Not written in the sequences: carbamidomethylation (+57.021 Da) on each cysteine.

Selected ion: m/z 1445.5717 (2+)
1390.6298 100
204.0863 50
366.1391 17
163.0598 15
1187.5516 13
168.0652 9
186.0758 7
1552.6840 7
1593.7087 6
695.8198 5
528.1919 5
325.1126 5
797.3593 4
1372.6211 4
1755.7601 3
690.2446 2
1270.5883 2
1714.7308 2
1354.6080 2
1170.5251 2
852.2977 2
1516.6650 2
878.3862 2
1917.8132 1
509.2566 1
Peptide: not identified
Precursor neutral mass: 2889.129 Da

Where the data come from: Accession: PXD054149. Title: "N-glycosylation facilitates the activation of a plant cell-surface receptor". Sample organism: Arabidopsis thaliana. MIK2-HA immunopurified from 35S::MIK2-HA seedlings with anti-HA agarose, SDS-PAGE gel band in-gel trypsin digestion; nano-LC C18 60-min gradient, Orbitrap Fusion Lumos DDA with HCD-product-dependent EThcD for glycopeptides. Recorded for this sample: material: seedlings, MIK2-HA gel band; genotype: 35S::MIK2-HA overexpression; time: 2 weeks; medium: 1/2 MS plates; extract: anti-HA immunoprecipitation, in-gel trypsin digest. Digest: trypsin. The instrument in this experiment was Orbitrap Fusion Lumos; ions were fragmented by HCD.